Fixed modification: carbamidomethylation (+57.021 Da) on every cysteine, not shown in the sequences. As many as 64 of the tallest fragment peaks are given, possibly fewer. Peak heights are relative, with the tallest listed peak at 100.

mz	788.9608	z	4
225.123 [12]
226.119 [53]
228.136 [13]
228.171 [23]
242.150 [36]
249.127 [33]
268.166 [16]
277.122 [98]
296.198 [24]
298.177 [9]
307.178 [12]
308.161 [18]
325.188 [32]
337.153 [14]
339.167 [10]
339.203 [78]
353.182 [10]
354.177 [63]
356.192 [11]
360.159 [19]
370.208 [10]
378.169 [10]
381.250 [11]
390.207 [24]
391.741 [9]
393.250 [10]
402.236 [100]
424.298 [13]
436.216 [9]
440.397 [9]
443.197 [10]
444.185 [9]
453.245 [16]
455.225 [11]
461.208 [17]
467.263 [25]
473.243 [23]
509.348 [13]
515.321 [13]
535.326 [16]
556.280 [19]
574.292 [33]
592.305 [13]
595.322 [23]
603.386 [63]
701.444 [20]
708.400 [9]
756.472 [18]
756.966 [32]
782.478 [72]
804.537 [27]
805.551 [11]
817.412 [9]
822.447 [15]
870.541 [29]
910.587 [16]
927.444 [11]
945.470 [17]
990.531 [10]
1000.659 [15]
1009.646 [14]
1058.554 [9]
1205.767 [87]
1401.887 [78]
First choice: IM(diox)LTTPQQIQLNPLQPVPVVKPAVLPGTK [highly likely]
Formula: C144H246N36O40S | Calculated monoisotopic mass: 3151.8043 Da | Precursor mass error: +3.1 ppm | Intensity explained: 82% | Bonds covered: 14 of 28 | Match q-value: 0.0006 | Order not fixed by the main ion series: I1-M2, P6-Q7, Q10-N12, P13-Q15, P16-V17, P18-V19, P22-V24, P26-K29
Annotated peaks:
402.236  y4
515.321  y5
782.478  y8
391.741  y8++
910.587  y9
1009.646  y10
1205.767  y12
603.386  y12++
1401.887  y14
701.444  y14++
870.541  y17++
277.122  b2
390.207  b3
592.305  b5
817.412  b7
945.470  b8
1058.554  b9
756.472  y15-H2O++
756.966  y15-NH3++
473.243  b4-H2O
574.292  b5-H2O
249.127  a2
226.119  int(PQ)
228.136  int(LN)
228.171  int(VK)
242.150  int(QI)
268.166  int(PAV)
296.198  int(VPV)
325.188  int(LNP)
339.203  int(PLQ)
354.177  int(PQQ)
356.192  int(QLN)
360.159  int(M(diox)LT-H2O)
370.208  int(QQI)
378.169  int(M(diox)LT)
381.250  int(PAVL)
393.250  int(PVPV)
453.245  int(QLNP)
455.225  int(TPQQ)
467.263  int(PQQI)
535.326  int(PLQPV)
595.322  int(PQQIQ)

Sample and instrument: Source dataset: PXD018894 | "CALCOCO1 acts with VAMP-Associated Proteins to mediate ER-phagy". In terms of species, the sample is from Homo sapiens. The study asks which proteins interact with the autophagy receptor CALCOCO1 and how it mediates ER-phagy. EGFP-CALCOCO1 was immunoprecipitated from stably expressing HEK293 cells and bound proteins were identified by mass spectrometry, filtered against a GFP control pull-down. Sample details: strain: Flp-In T-REx HEK293; material: cell lysate; genotype: stable expression of EGFP-CALCOCO1; treatment: bait: EGFP-CALCOCO1; extract: GFP immunoprecipitate. Cleavage enzyme: trypsin. The peptide ions were fragmented by HCD; the mass spectrometer was Q Exactive.